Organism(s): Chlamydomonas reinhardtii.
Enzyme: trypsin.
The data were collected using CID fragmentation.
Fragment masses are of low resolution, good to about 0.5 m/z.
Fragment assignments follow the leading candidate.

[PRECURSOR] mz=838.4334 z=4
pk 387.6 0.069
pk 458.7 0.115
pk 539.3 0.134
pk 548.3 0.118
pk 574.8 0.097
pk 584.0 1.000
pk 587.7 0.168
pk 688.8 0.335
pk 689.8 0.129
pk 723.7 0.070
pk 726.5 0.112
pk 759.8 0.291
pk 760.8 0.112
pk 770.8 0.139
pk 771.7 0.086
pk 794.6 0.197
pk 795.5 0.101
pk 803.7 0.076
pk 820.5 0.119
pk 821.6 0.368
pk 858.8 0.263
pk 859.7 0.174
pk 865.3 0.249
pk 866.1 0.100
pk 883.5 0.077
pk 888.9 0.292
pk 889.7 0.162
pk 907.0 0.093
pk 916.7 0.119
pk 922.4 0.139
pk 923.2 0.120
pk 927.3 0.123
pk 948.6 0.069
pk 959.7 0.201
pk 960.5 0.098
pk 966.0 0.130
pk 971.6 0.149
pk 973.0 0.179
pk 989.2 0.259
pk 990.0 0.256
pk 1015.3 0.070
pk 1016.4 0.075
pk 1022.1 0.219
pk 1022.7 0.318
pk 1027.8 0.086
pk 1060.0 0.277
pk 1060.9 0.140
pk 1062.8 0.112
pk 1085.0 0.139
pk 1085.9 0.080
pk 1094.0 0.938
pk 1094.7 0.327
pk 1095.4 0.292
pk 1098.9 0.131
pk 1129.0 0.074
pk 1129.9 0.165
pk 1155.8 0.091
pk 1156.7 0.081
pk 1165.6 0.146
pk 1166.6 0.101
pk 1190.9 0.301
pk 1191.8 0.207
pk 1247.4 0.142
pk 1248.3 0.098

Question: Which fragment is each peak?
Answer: y3 +VLR (387.6), y4 +A (458.7), y5 +E (587.7), y6 +T (688.8), y7 +A (759.8), y8 +V (858.8), y19++ (907.0), y23++ (1094.0), b11 (1094.7), b19++ (927.3), b22++ +SLA (1062.8), b26++ (1190.9), b27++ +I (1247.4), b34+++ (1060.0), b16++ or b25+++ (770.8), y6 13C (689.8), y7 13C (760.8), y8 13C (859.7)

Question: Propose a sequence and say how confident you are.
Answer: GHHTAGDVATFAPGGYEIASLAAGGAIVATEAVLR
Conf.: very strong, 99%